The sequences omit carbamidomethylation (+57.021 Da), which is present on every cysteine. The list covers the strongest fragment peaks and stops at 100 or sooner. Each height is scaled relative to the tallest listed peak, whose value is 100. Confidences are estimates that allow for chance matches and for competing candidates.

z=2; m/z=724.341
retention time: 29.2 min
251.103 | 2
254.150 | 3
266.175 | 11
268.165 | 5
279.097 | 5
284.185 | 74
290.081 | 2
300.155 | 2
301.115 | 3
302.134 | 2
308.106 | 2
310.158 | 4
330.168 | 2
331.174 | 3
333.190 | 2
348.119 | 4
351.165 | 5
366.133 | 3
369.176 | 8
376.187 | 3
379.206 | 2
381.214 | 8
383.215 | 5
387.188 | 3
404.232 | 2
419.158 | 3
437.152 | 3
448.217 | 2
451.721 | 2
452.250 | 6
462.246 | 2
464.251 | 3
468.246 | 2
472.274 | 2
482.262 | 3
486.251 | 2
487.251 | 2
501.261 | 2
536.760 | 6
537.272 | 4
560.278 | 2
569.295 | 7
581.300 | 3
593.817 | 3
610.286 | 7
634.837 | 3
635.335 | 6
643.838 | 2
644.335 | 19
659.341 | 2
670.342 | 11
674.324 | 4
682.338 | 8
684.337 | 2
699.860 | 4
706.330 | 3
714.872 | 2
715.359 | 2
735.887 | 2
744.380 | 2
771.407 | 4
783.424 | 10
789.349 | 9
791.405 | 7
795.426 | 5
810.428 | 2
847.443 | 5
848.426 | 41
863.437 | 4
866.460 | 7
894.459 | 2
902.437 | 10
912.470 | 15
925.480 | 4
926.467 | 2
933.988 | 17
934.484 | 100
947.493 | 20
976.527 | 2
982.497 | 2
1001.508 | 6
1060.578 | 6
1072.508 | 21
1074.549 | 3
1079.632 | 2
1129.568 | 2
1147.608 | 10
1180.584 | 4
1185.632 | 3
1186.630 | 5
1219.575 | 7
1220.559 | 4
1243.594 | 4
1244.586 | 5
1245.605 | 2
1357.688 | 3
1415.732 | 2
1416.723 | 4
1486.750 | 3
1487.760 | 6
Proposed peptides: {"DLFCELTWHAR": "90%"}
PTMs: only the fixed ones | Monoisotopic mass: 1446.6714 Da | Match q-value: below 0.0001 | Protein's organism: Myxococcus xanthus | Neutral mass: 1446.667 Da | Residues the ladder does not order: D1-L2, H9-R11
Fragment matches:
mz,ion
376.19,b3
383.22,y3
448.22,y7-17(2+)
536.76,y8(2+)
569.30,y4
610.29,y9(2+)
670.34,y5
783.42,y6
894.46,y7-18
912.47,y7
1072.51,y8
1219.58,y9

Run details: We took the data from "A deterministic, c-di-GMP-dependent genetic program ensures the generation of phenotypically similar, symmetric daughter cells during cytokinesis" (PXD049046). This one is from Myxococcus xanthus. Enzyme used for proteolysis: trypsin. Instrument: Orbitrap Exploris 480 (fragmentation by HCD).